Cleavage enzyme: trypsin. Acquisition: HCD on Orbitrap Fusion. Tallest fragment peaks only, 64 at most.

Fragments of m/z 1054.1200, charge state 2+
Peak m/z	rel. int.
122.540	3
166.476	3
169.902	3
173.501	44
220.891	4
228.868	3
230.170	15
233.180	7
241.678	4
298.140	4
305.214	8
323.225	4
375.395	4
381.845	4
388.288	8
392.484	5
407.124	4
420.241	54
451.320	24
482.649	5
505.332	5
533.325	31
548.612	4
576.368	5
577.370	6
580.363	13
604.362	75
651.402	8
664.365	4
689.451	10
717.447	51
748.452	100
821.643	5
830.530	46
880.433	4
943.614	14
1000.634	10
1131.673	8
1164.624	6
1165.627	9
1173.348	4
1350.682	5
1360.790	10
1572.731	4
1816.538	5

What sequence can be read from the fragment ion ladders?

The neutral mass of the precursor (m/z 1054.1200, 2+) is 2106.225 Da.

y ions, from the C-terminus, starting at water plus a proton (19.018):
y1 451.320: +432.302 = K(+304.21)
y2 580.363: +129.043 = E
y3 651.402: +71.039 = A
y4 748.452: +97.050 = P
y 1164.624: +416.172 = a gap (residues unknown)
From the last y ion up to MH+: 942.61 = a gap (residues unknown)

The b ions, taken from the N-terminus, build up from a proton (1.007):
b1 420.241: +419.234 = D with the terminal +304.21
b2 533.325: +113.084 = L/I
b3 604.362: +71.037 = A
b4 717.447: +113.085 = L/I
b5 830.530: +113.083 = L/I
b6 943.614: +113.084 = L/I
b7 1000.634: +57.020 = G
b8 1131.673: +131.039 = M

b 1131.673 plus y 748.452 differs from the neutral mass plus two protons by 228.11 = a gap, perhaps D + L/I, or E + V

That gives [TMTpro]-DLALLLGM{228.11}PAEK[TMTpro]; these steps do not settle the rest. L stands for leucine or isoleucine, which have the same mass.

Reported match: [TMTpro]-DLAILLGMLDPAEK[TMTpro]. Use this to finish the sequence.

LD accounts for the 228.11 gap (calc. 228.111).
Total: 2106.226 Da calculated, 2106.225 Da from the precursor.

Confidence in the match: almost certain, 99%
Labelled peaks:
ion	m/z
internal PAE	298.140
cleaved tag	305.214
b1	420.241
y1	451.320
a2	505.332
b2	533.325
a3	576.368
y2	580.363
b3	604.362
y3	651.402
a4	689.451
b4	717.447
y4	748.452
b5	830.530
b6	943.614
b7	1000.634
b8	1131.673
y8	1164.624